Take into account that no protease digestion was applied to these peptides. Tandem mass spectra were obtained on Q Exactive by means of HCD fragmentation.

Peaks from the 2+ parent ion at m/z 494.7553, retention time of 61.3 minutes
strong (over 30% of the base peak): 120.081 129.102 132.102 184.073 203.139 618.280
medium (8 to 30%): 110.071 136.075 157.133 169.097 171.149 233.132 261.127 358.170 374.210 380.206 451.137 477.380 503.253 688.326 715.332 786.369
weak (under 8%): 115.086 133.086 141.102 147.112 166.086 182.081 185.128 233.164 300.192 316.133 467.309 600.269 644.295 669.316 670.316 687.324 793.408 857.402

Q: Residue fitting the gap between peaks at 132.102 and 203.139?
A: The two peaks differ by 71.037; this matches alanine (A), residue mass 71.037.

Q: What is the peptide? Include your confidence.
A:
1. M[Oxidation]IIEDPAAL, probability 0.99

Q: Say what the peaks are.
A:
m/z 132.102: y1+
m/z 618.280: b5+
m/z 203.139: y2+
m/z 374.210: b3+
m/z 786.369: b7+
m/z 261.127: b2+
m/z 233.132: a2+
m/z 715.332: b6+
m/z 169.097: PA internal
m/z 503.253: b4+
m/z 857.402: b8+
m/z 141.102: PA-CO internal
m/z 600.269: b5-H2O+
m/z 185.128: y2-H2O+
m/z 793.408: b8-CH4SO+

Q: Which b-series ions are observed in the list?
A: b2, b3, b4, b5, b6, b7 and b8.